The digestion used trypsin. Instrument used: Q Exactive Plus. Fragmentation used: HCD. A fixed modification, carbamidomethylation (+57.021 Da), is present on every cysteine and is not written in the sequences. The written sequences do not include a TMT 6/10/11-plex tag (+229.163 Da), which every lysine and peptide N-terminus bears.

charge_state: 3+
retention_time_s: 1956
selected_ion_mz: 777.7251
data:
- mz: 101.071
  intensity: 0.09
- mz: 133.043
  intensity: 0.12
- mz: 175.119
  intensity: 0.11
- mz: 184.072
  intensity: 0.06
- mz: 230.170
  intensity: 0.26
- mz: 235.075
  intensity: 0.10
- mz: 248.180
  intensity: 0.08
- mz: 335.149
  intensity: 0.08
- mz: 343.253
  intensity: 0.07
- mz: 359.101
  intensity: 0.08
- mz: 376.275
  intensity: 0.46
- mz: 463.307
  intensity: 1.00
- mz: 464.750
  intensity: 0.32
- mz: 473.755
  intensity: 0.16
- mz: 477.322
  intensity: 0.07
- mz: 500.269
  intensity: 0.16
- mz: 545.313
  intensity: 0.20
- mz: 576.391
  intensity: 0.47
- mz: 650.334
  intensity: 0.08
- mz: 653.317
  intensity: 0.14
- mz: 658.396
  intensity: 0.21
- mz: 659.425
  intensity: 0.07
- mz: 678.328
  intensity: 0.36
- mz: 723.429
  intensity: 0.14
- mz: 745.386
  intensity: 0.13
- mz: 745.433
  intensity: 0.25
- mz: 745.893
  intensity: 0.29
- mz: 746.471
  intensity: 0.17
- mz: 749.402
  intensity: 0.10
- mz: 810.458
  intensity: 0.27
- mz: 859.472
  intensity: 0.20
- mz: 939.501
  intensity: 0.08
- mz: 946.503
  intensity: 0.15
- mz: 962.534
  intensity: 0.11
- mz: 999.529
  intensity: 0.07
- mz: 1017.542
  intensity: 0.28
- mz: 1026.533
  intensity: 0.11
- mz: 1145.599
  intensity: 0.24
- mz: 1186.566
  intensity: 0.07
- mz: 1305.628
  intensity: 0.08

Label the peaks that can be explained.
m/z 101.07: Q immonium
m/z 133.04: C(cam) immonium
m/z 230.17: cleaved tag
m/z 235.08: int(SM[Oxidation])
m/z 343.25: b1
m/z 376.28: y1
m/z 463.31: y2
m/z 545.31: b3
m/z 576.39: y3
m/z 658.40: b4
m/z 659.43: y4-CH4SO
m/z 723.43: y4
m/z 745.43: b5
m/z 810.46: y5
m/z 859.47: b6
m/z 939.50: y6
m/z 946.50: b7
m/z 962.53: y7-CH4SO
m/z 999.53: b8-H2O
m/z 1017.54: b8
m/z 1026.53: y7
m/z 1145.60: b9
m/z 1186.57: y8
m/z 1305.63: b10

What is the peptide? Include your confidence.
LSDLSNSAQCSESM[Oxidation]LSK (prob. 0.99)

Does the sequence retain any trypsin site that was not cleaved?
Missed sites: 0.

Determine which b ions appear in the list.
b1, b3, b4, b5, b6, b7, b8, b9 and b10.

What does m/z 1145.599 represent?
The signal at m/z 1145.599 corresponds to b9, namely the first 9 residues (LSDLSNSAQ), charge 1+.